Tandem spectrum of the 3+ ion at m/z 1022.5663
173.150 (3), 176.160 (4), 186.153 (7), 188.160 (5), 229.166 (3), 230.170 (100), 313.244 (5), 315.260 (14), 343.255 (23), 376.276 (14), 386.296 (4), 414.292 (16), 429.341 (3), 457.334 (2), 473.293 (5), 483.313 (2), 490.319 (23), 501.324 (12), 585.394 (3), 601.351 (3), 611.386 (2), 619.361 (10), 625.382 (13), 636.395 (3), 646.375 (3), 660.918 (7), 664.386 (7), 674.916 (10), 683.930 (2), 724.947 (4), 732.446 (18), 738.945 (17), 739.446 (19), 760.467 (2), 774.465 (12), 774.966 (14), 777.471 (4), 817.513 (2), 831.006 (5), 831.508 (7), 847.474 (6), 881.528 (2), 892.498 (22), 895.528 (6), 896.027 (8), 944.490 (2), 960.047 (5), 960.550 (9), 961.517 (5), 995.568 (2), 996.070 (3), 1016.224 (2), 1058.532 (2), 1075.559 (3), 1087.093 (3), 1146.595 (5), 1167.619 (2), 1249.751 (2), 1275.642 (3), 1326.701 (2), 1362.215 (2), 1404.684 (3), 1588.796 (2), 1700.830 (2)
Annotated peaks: whole tag = 230.170, y2 = 490.319, b1 = 343.255, b6 = 892.498, b9 2+ M+1 = 739.446, y4 = 732.446, b9 2+ = 738.945, b2 = 414.292, b10 2+ M+1 = 774.966, y1 = 376.276, a1 = 315.260, b7 2+ = 625.382, b10 2+ = 774.465, b3 = 501.324, y3 = 619.361, b8 2+ = 674.916, b13 2+ M+1 = 960.550, b12 2+ M+1 = 896.027, b4 = 664.386, b11 2+ M+1 = 831.508, b12 2+ = 895.528, y5 = 847.474, y2-NH3 = 473.293, b11 2+ = 831.006, y8 = 1146.595, y6 = 961.517, b13 2+ = 960.047, b5 = 777.471, a2 = 386.296, a4 = 636.395, y7 = 1075.559, y9 = 1275.642, y15 2+ = 1087.093, y10 = 1404.684, b14 2+ M+1 = 996.070, b4-H2O = 646.375, int(K(+229.16)V-CO) = 429.341, int(K(+229.16)VQ) = 585.394, y3-H2O = 601.351, b3-H2O = 483.313, int(K(+229.16)V) = 457.334, y7-NH3 = 1058.532, b14 2+ = 995.568, y12 = 1588.796, b7 = 1249.751, y6-NH3 = 944.490, parent-H2O 3+ = 1016.224
Peptide call: (+229.16)-LASYLDK(+229.16)VQALEEANNDLENK(+229.16) at M+1 90%
Mods: a TMT 6/10/11-plex tag on the N-terminus, a TMT 6/10/11-plex tag on K7 and a TMT 6/10/11-plex tag on K21 | Monoisotopic mass: 3063.6697 Da | Intensity explained: 89% | Order not shown by the fragments: none

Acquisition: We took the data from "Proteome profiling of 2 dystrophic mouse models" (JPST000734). organism=Mus musculus. Experimental condition: strain: C57BL/6 background; material: tibialis anterior muscle; health: mixed: healthy and Duchenne muscular dystrophy models; time: 80 weeks of age; multiplexed genotypes: wild type, mdx, mdx52 (3 mice each); fraction: IEF fraction 33. Protease: trypsin. Tandem mass spectra were obtained on Q Exactive by means of HCD fragmentation.